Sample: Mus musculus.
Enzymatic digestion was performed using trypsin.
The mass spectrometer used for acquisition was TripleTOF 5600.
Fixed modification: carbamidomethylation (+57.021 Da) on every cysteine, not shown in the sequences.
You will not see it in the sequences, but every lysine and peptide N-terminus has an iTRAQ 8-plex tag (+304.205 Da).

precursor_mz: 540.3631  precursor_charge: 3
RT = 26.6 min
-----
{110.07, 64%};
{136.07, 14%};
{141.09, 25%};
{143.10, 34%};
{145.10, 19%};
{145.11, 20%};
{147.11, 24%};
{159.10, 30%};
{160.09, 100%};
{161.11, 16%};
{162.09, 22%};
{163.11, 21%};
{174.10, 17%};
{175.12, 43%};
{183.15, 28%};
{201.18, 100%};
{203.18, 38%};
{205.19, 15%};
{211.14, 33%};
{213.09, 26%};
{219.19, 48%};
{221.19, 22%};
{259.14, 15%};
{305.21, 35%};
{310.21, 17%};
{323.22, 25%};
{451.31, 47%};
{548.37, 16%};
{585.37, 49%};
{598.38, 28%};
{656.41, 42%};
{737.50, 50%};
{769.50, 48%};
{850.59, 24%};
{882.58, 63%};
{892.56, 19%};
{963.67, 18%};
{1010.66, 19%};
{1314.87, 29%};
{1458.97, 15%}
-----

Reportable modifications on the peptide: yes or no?
No, none to report.

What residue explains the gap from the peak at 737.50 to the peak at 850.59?
The residue matching the gap of 113.09 is leucine or isoleucine (L/I), residue mass 113.08.

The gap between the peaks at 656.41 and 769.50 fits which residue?
Peak-to-peak difference 113.09; matches leucine or isoleucine (L/I), residue mass 113.08.

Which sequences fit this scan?
KIIAPLVTR
Estimated confidence: confident

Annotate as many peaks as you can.
175.12: y1
259.14: y2-NH3
305.21: whole tag
310.21: int PLV
585.37: y5
656.41: y6
737.50: b1
769.50: y7
850.59: b2
882.58: y8
963.67: b3

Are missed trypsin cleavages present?
The count is 1, after K1.